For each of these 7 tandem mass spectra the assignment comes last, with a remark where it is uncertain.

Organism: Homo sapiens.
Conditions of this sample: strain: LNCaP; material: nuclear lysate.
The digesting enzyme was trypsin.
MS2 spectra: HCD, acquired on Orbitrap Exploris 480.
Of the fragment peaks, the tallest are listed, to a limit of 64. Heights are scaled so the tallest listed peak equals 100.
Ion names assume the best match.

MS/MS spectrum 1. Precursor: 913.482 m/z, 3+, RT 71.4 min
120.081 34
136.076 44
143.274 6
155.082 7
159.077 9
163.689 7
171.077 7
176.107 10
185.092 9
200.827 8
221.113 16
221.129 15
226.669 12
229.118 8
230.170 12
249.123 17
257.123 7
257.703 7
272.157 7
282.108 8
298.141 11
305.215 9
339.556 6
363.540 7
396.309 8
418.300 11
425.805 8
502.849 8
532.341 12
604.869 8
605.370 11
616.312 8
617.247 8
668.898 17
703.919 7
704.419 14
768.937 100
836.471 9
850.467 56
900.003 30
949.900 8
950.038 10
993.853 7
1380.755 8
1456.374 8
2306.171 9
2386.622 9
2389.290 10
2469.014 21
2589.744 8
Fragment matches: 221.113: y2 +TT, 418.300: b1 +[+304.2071]-I, 425.805: b2^2 +K[+304.2071], 604.869: b5^2 +WGD, 668.898: b7^2 +AG, 704.419: b8^2 +A, 768.937: b9^2 +E, 850.467: b10^2 +Y, 900.003: b11^2 +V, 159.077: TG internal, 221.129: FT-CO internal, 229.118: VE internal, 249.123: FT internal, 120.081: immonium F, 136.076: immonium Y, 305.215: tag ion, 605.370: b5^2 iso1
Best hit: [+304.2071]-IK[+304.2071]WGDAGAEYVVESTGVFTT
Chance of being right: 90%
Mods: a TMTpro tag on the N-terminus and a TMTpro tag on K2
Calculated mass: 2737.4460 Da
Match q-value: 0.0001
Organism: Homo sapiens

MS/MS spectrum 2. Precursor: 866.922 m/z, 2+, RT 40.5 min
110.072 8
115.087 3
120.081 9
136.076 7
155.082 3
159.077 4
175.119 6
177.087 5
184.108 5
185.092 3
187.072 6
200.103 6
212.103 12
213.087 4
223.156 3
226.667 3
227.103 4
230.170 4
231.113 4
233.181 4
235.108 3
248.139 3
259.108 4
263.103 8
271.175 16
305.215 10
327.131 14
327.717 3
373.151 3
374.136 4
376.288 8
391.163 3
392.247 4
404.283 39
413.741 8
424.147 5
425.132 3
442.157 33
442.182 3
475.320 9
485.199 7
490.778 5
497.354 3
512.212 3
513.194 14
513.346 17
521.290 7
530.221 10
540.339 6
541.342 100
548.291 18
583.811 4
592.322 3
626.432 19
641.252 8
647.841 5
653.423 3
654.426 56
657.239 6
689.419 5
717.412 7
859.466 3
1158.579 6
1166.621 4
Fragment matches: 177.087: y2 +AS, 404.283: b1 +[+304.2071]-V, 541.342: b2 +H, 654.426: b3 +I, 490.778: b6^2 +PND, 548.291: b7^2 +D, 1166.621: b8 +A, 583.811: b8^2, 647.841: b9^2 +Q, 159.077: y2-H2O, 376.288: a1, 513.346: a2, 626.432: a3, 184.108: PN-CO internal, 187.072: DA internal, 200.103: AQ internal, 212.103: PN internal, 235.108: FD-CO internal, 263.103: FD internal, 327.131: PND internal, 391.163: QFD internal, 442.157: PNDD internal, 513.194: PNDDA internal, 641.252: PNDDAQ internal, 110.072: immonium H, 120.081: immonium F, 305.215: tag ion
Best hit: [+304.2071]-VHIPNDDAQFDAS
Chance of being right: 99%
Mods: a TMTpro tag on the N-terminus
Calculated mass: 1731.8389 Da
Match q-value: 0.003
Organism: Homo sapiens

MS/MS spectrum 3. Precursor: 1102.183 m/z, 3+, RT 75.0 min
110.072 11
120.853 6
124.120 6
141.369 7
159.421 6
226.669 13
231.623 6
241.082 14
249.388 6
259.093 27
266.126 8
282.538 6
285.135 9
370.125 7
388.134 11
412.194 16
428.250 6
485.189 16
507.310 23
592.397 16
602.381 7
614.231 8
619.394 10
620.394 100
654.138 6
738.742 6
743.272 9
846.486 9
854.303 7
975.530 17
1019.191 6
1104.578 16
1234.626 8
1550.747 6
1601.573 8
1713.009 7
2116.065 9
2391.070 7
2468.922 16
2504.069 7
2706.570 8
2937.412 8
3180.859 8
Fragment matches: 412.194: y3 +HQQ, 507.310: b2 +[+304.2071]-TT, 620.394: b3 +I, 846.486: b5 +PE, 975.530: b6 +E, 1104.578: b7 +E, 602.381: b3-H2O, 592.397: a3, 241.082: EE-H2O internal, 259.093: EE internal, 266.126: HQ internal, 285.135: FH internal, 370.125: EEE-H2O internal, 388.134: EEE internal, 485.189: PEEE internal, 614.231: PEEEE internal, 743.272: PEEEEE internal, 110.072: immonium H
Best hit: [+304.2071]-TTIPEEEEEEEEAAGVVVEEELFHQQ
Chance of being right: 60%
Lower-ranked matches: something else (40%)

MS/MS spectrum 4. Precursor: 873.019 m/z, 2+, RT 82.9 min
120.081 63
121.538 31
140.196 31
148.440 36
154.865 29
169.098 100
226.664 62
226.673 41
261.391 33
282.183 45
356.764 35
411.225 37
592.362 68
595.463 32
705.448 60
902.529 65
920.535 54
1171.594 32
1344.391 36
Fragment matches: 592.362: b3 +[+304.2071]-ISS, 705.448: b4 +I, 920.535: b6 +QS, 902.529: b6-H2O, 282.183: PAL internal, 411.225: PALE internal
Best hit: [+304.2071]-ISSIQSIVPALEIA
Chance of being right: 45%
Lower-ranked matches: something else (55%)

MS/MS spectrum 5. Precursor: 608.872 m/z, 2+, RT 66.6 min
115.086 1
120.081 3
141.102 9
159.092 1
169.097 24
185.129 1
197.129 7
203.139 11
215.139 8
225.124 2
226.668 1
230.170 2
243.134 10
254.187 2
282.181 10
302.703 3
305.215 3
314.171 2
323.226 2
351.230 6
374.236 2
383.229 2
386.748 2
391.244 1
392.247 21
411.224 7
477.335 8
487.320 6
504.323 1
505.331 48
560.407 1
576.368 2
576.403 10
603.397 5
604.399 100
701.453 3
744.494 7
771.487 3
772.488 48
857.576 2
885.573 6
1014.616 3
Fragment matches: 392.247: b1 +[+304.2071]-S, 505.331: b2 +L, 604.399: b3 +V, 701.453: b4 +P, 772.488: b5 +A, 487.320: b2-H2O, 477.335: a2, 576.403: a3, 744.494: a5, 141.102: PA-CO internal, 169.097: PA internal, 197.129: VP internal, 215.139: EL-CO internal, 225.124: EL-H2O internal, 243.134: EL internal, 314.171: AEL internal, 305.215: tag ion
Best hit: [+304.2071]-SLVPAAELL
Chance of being right: 98%
Mods: a TMTpro tag on the N-terminus
Calculated mass: 1215.7399 Da
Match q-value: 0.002
Organism: Homo sapiens

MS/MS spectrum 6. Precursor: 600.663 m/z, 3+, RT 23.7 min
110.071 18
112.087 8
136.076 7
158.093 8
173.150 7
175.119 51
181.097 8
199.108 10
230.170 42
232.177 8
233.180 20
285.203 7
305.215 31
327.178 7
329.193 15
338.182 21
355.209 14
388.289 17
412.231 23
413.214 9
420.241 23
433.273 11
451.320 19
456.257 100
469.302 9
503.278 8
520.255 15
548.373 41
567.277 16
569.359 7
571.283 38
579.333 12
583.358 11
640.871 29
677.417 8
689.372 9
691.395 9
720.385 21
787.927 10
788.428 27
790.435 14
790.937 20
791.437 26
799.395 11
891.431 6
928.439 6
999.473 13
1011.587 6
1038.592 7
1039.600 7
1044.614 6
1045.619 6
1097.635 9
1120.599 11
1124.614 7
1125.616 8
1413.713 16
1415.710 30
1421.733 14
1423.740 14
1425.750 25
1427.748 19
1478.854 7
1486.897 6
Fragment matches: 175.119: y1 +R, 520.255: y4 +TPM[+15.9949], 469.302: b3^2 +[+304.2071]-K[+304.2071]AE, 583.358: b5^2 +LD, 640.871: b6^2 +D, 691.395: b7^2 +T, 158.093: y1-NH3, 355.209: y3-CH4SO, 456.257: y4-CH4SO, 571.283: y5-CH4SO, 799.395: y7-CH4SO, 928.439: y8-CH4SO, 999.473: y9-CH4SO, 579.333: parent-CH4SO^3, 112.087: immonium R-NH3, 305.215: tag ion
Best hit: [+304.2071]-K[+304.2071]AELDDTPM[+15.9949]R
Chance of being right: 80%
Lower-ranked matches: something else (20%)

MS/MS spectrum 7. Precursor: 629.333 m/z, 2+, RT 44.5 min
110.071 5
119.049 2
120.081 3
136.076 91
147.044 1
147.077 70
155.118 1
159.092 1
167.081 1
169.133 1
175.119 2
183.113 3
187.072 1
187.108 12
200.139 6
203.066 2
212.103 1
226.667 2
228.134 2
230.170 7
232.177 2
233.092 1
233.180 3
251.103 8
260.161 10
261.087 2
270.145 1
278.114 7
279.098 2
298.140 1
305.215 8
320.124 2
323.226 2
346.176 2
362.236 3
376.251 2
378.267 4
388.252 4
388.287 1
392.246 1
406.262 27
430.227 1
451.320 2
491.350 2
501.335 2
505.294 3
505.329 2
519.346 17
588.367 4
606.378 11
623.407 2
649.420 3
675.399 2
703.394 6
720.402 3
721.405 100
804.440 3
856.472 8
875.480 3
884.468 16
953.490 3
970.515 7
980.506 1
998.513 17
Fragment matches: 147.077: y1 +Q, 260.161: y2 +I, 406.262: b1 +[+304.2071]-T, 519.346: b2 +L, 606.378: b3 +S, 721.405: b4 +D, 884.468: b5 +Y, 998.513: b6 +N, 501.335: b2-H2O, 588.367: b3-H2O, 703.394: b4-H2O, 980.506: b6-H2O, 378.267: a1, 491.350: a2, 856.472: a5, 970.515: a6, 200.139: NI-CO internal, 203.066: SD internal, 228.134: NI internal, 251.103: DY-CO internal, 278.114: YN internal, 279.098: DY internal, 136.076: immonium Y, 305.215: tag ion
Best hit: [+304.2071]-TLSDYNIQ
Chance of being right: 99%
Mods: a TMTpro tag on the N-terminus
Calculated mass: 1256.6573 Da
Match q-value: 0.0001